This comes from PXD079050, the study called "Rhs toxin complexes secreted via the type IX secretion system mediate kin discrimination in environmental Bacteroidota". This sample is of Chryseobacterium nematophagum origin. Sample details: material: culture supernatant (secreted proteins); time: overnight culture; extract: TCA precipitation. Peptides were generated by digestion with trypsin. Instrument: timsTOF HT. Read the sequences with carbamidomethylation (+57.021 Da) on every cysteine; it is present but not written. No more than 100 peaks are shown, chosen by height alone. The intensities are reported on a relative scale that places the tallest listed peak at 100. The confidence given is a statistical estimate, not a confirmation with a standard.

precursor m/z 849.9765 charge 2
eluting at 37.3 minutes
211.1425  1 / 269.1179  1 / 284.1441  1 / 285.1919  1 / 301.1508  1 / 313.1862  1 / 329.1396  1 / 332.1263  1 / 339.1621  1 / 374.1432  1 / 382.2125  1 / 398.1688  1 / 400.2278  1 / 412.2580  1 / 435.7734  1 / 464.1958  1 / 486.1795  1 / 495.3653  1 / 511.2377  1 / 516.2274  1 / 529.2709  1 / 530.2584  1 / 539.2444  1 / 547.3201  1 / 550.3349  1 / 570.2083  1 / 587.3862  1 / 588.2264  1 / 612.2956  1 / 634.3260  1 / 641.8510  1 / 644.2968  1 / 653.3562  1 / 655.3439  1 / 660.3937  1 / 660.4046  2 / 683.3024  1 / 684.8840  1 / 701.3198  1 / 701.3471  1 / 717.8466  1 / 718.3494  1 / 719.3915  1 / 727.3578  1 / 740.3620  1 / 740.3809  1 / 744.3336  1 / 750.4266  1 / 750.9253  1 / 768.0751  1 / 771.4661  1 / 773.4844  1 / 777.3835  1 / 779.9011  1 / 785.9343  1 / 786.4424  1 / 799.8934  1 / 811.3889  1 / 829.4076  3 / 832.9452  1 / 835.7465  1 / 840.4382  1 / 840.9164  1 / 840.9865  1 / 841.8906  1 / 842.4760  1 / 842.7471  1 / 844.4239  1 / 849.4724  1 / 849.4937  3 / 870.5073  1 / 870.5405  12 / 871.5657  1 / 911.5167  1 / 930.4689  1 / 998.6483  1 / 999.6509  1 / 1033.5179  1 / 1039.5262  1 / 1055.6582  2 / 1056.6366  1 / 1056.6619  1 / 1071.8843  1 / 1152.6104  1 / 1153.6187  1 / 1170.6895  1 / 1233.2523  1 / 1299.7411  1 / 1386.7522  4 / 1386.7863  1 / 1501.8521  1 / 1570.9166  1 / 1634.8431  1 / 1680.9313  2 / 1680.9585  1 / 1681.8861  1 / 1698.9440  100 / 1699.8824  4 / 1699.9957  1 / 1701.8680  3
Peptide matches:
* GAALSEDGKPIIAITSR [0.90]
Modified residues: none
Elemental formula: C73H127N21O25
Monoisotopic mass: 1697.9312 Da
Share of listed intensity explained: 74%
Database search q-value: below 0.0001
Order not fixed by the main ion series: G1-A3, S5-E6, G8-K9, A13-R17
Labelled peaks: y5 (547.3201) | y6 (660.4046) | y7 (773.4844) | y8 (870.5405) | y8++ (435.7734) | y10 (1055.6582) | y11 (1170.6895) | y13 (1386.7522) | y14++ (750.4266) | b4 (313.1862) | b9 (829.4076) | y12-NH3++ (641.8510) | y13-H2O++ (684.8840) | b5-H2O (382.2125) | b8-H2O (683.3024) | b9-H2O (811.3889) | a4 (285.1919) | p (1698.9440) | y14++ isotope (750.9253) | y10 isotope (1056.6619)